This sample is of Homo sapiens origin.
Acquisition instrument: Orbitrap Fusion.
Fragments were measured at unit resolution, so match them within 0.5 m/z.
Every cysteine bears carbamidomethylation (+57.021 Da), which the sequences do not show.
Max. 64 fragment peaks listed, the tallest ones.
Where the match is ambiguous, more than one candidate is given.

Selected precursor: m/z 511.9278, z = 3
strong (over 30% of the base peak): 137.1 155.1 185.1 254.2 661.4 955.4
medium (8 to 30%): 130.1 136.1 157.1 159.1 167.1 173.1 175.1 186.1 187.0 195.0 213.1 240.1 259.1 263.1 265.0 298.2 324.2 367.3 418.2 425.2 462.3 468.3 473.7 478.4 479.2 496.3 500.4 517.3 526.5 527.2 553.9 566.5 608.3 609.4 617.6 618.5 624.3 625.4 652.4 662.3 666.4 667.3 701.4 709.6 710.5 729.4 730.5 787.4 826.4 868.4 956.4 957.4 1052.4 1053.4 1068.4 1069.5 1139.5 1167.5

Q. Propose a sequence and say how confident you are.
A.
1) DPSQR[Label:13C(6)15N(4)]PSMEEIVK[Label:13C(6)15N(2)], 99%

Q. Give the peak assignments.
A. 137.1 (y1-H2O) | 155.1 (y1) | 185.1 (a2) | 195.0 (b2-H2O) | 213.1 (b2) | 254.2 (y2) | 367.3 (y3) | 478.4 (y4-H2O) | 496.3 (y4) | 553.9 (y9++) | 608.3 (y5-NH3) | 625.4 (y5) | 661.4 (y11++) | 1167.5 (b10)

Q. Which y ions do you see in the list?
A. y1, y2, y3, y4, y5, y9 and y11.

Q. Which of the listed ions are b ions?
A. b2 and b10.